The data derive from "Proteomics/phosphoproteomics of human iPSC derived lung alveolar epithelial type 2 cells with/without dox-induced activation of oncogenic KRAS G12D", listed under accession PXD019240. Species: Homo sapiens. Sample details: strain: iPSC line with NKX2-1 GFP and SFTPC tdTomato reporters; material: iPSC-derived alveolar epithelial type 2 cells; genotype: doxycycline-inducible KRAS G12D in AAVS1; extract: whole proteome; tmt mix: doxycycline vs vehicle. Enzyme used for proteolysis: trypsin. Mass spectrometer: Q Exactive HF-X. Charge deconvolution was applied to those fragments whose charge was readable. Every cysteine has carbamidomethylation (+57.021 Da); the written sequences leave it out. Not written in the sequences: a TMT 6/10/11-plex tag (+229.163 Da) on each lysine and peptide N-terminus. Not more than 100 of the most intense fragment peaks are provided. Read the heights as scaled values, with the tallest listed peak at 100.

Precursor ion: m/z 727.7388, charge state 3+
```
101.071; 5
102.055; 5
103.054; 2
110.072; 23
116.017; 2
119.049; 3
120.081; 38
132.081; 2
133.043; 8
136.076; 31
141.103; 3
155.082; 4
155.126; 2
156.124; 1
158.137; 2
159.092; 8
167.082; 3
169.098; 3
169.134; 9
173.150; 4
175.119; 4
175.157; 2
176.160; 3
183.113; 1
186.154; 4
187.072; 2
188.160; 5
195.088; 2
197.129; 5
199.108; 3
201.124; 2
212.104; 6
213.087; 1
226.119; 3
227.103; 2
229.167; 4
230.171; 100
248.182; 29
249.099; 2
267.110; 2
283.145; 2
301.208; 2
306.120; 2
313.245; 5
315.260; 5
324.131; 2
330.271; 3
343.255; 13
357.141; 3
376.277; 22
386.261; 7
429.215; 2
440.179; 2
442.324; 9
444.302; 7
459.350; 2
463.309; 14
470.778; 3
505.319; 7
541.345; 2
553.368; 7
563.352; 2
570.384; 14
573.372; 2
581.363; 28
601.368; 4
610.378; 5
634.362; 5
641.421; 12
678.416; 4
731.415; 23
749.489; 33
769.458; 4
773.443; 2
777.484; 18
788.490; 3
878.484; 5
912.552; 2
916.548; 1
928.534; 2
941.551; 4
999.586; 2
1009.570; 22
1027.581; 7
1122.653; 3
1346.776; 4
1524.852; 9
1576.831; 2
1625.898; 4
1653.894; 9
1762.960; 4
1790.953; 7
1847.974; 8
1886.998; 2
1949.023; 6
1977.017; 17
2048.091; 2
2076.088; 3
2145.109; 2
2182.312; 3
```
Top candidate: ITHPVYSLYFPEEK - secure, 99%
PTMs: only the fixed ones
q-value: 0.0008
Taxon: Homo sapiens
Stretches of unproven order: L8-Y9
Fragment matches:
376.277	y1
505.319	y2
634.362	y3
731.415	y4
878.484	y5
343.255	b1
444.302	b2
581.363	b3
678.416	b4
777.484	b5
470.778	b6^2+
1027.581	b7
563.352	b3-H2O
1009.570	b7-H2O
1122.653	b8-H2O
315.260	a1
553.368	a3
749.489	a5
999.586	a7
102.055	immonium E
110.072	immonium H
120.081	immonium F
136.076	immonium Y
230.171	intact tag